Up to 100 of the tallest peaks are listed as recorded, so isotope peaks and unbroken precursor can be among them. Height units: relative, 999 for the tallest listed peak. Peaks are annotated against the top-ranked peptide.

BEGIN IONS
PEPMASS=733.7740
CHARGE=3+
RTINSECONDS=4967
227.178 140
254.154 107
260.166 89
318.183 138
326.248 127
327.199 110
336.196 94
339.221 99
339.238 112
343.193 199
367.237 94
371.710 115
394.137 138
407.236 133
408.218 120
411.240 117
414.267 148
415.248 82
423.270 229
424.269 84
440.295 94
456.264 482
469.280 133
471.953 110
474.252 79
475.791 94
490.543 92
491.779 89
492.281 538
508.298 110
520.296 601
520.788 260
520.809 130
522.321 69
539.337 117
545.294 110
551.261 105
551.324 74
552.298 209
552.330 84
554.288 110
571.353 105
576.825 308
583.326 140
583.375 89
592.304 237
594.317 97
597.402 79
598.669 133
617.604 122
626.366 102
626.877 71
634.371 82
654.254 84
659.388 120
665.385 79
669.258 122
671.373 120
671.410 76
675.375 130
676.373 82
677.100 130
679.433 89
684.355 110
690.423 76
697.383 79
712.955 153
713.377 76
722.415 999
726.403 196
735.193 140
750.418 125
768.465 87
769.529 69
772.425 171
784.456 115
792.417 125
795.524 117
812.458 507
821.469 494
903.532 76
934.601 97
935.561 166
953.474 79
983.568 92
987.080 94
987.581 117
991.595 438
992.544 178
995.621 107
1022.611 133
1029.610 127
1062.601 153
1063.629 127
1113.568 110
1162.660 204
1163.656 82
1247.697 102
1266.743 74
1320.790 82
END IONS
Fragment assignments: y(4) = 552.30 | y(5) +L = 665.39 | y(6) +G = 722.42 | y(7) +V = 821.47 | y(7)^2+ = 411.24 | y(9) +GL = 991.60 | y(10) +A = 1062.60 | y(20)^2+ = 987.08 | b(2) +II = 227.18 | y(20)^2+ M+1 = 987.58
Top candidate: IIPAVVTTTAAVAGLVGLELYK
Certainty: 90%
Other possibilities: none close
Modifications: none
Formula: C103H175N23O29
Calculated monoisotopic mass: 2198.2926 Da
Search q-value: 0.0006
From protein: Ubiquitin like modifier activating enzyme 7 (UBA7, F6Q4D3)
Protein's organism: Bos taurus
Measured neutral mass: 2198.300 Da
Order taken from the database: P3-V12, G14-L15, E19-K22

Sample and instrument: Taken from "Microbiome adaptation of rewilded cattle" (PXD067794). Sample source (organism): Bos taurus. enzyme=trypsin. These spectra were measured on timsTOF Pro.